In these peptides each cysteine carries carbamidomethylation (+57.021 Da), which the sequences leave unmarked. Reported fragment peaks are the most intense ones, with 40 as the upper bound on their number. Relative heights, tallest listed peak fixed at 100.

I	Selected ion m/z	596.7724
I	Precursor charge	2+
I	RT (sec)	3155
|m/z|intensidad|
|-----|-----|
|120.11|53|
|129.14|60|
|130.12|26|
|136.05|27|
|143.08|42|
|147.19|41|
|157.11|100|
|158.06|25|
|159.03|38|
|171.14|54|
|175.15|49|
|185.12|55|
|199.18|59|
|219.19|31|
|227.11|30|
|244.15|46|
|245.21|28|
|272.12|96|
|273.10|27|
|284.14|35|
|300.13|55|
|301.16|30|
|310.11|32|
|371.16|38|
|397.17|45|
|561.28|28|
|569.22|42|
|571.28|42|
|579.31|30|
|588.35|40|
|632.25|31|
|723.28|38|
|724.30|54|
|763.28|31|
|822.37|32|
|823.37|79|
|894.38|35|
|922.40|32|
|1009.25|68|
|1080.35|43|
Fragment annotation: [(147.19, "y1 +K"), (310.11, "y2 +Y"), (397.17, "y3 +S"), (185.12, "b2 +LA"), (300.13, "b3 +D"), (129.14, "y1-H2O"), (157.11, "a2"), (272.12, "a3"), (136.05, "imm. Y")]
Possible sequences:
1. LADMMAYSYK [99%]
Mods: none; Chemical formula: C53H81N11O16S2; Precursor mass error: -0.1 ppm; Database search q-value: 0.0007; Order not shown by the fragments: L1-A2, M4-Y7

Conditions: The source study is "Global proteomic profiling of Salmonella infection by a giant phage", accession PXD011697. Species sampled: Salmonella phage SPN3US. Recorded for this sample: material: cells; medium: M9CA medium with glucose. The proteins had been digested by trypsin. Instrument of acquisition: Orbitrap Fusion Lumos. The fragment scans are low resolution (about ±0.5 m/z).